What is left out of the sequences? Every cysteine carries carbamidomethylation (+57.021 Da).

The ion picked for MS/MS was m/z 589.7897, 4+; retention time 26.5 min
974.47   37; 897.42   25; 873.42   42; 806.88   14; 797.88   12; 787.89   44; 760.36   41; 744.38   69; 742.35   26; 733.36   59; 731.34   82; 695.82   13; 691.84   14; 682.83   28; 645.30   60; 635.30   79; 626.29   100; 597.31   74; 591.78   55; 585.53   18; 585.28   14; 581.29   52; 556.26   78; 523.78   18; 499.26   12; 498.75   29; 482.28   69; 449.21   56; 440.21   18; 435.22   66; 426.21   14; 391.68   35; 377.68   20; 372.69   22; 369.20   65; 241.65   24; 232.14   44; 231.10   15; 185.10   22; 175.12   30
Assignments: 175.12 [y1 +R], 232.14 [y2 +G], 369.20 [y3 +H], 185.10 [y3^2], 482.28 [y4 +L], 241.65 [y4^2], 597.31 [y5 +D], 744.38 [y6 +F], 372.69 [y6^2], 873.42 [y7 +E], 974.47 [y8 +T], 499.26 [b4], 760.36 [b7 +SSS], 897.42 [b8 +H], 449.21 [b8^2], 498.75 [b9^2 +V], 556.26 [b10^2 +D], 591.78 [b11^2 +A], 635.30 [b12^2 +S], 691.84 [b13^2 +L], 806.88 [b15^2 +TE], 440.21 [b8-H2O^2], 626.29 [b12-H2O^2], 682.83 [b13-H2O^2], 733.36 [b14-H2O^2], 797.88 [b15-H2O^2], 585.28 [parent-H2O^4], 585.53 [parent-NH3^4], 231.10 [int. TE]
Best hit: INRN[Deamidated]SSSHVDASLTEFDLHGR (about even); or IN[Deamidated]RNSSSHVDASLTEFDLHGR (about even)
These differ only in where the modification sits.
Observed mass: 2355.130 Da

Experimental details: The sample originates from Candidatus Nitrospira inopinata. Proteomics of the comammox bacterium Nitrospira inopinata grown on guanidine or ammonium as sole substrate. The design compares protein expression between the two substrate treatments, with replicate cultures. Protein cleavage by trypsin. Fragment spectra were generated by HCD and measured on Q Exactive HF.